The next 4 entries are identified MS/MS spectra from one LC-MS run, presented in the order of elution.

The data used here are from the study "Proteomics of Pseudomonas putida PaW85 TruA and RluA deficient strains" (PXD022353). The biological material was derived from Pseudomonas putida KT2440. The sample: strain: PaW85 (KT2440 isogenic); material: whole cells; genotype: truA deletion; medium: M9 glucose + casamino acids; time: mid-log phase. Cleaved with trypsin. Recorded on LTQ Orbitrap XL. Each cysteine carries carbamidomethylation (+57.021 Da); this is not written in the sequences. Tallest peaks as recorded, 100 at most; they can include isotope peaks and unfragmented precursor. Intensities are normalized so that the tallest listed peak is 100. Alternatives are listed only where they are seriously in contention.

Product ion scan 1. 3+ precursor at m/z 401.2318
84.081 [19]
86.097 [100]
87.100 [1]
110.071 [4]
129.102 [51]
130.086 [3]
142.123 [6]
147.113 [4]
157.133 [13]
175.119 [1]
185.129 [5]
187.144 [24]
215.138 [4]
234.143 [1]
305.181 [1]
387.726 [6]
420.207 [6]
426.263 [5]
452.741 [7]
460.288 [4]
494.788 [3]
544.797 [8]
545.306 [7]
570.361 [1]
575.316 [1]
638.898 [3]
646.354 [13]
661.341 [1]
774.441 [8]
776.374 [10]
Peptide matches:
  IALKDAGIDASK 99%
Calculated mass: 1200.6714 Da; Precursor mass error: +1.8 ppm; Bond coverage: 9 of 11; Taxon: Pseudomonas putida; Observed mass: 1200.674 Da
Fragment matches:
Imm-K-NH3	84.081
Imm-L/I	86.097
Imm-L/I isotope	87.100
y1-H2O	129.102
y1-NH3	130.086
y1	147.113
a2	157.133
b2	185.129
y2	234.143
y3	305.181
y4	420.207
y9²⁺	452.741
y11²⁺	544.797
y7	661.341
y8	776.374

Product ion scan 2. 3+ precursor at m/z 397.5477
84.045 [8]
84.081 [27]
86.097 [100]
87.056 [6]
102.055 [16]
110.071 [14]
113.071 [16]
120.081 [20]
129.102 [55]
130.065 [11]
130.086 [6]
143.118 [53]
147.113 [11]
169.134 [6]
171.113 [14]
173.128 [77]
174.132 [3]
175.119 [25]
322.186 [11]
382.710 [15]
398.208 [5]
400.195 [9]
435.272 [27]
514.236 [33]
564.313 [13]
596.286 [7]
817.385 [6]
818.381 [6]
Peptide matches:
  RNENLEIFR 99%
Calculated mass: 1189.6204 Da; Precursor mass error: +0.8 ppm; Bond coverage: 6 of 8; Taxon: Pseudomonas putida; Observed mass: 1189.621 Da
Fragment matches:
Imm-E-H2O	84.045
Imm-L/I	86.097
Imm-N	87.056
Imm-E	102.055
Imm-F	120.081
y1	175.119
y2	322.186
b3	400.195
y3	435.272
b4	514.236
y4	564.313

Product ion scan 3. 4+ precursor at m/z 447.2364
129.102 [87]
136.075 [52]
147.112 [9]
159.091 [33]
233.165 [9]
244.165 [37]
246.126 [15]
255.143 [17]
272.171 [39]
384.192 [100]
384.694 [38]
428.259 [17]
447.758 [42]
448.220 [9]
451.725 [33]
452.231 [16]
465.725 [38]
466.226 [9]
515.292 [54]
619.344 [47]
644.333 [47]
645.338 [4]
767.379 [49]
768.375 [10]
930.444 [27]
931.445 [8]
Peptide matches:
  RAHSVTDYLVESGVPR 90%
Calculated mass: 1784.9169 Da; Precursor mass error: -0.3 ppm; Bond coverage: 6 of 15; Taxon: Pseudomonas putida; Observed mass: 1784.916 Da
Fragment matches:
Imm-Y	136.075
y2-NH3	255.143
y2	272.171
b7²⁺	384.192
b7²⁺ isotope	384.694
y4	428.259
b8²⁺	465.725
b8²⁺ isotope	466.226
y5	515.292
y6	644.333
y6 isotope	645.338
b7	767.379
b8	930.444
b8 isotope	931.445

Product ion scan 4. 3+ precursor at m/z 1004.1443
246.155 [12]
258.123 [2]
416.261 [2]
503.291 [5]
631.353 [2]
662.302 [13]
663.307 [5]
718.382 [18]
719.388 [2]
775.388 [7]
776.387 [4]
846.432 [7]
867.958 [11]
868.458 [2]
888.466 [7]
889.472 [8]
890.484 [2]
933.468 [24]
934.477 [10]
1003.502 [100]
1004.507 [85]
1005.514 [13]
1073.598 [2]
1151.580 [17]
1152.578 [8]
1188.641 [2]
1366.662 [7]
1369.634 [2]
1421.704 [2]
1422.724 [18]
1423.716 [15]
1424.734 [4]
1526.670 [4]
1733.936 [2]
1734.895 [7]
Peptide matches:
  TWAESNQLADLAALCSQFASQSQSGIAR 90%
Calculated mass: 3009.4250 Da; Precursor mass error: -4.6 ppm; Bond coverage: 9 of 27; Taxon: Pseudomonas putida; Observed mass: 3009.411 Da
Fragment matches:
y2	246.155
WA internal	258.123
y4	416.261
y5	503.291
y6	631.353
y7	718.382
y7 isotope	719.388
y8	846.432
y9	933.468
y9 isotope	934.477
y11	1151.580
y11 isotope	1152.578
y13	1366.662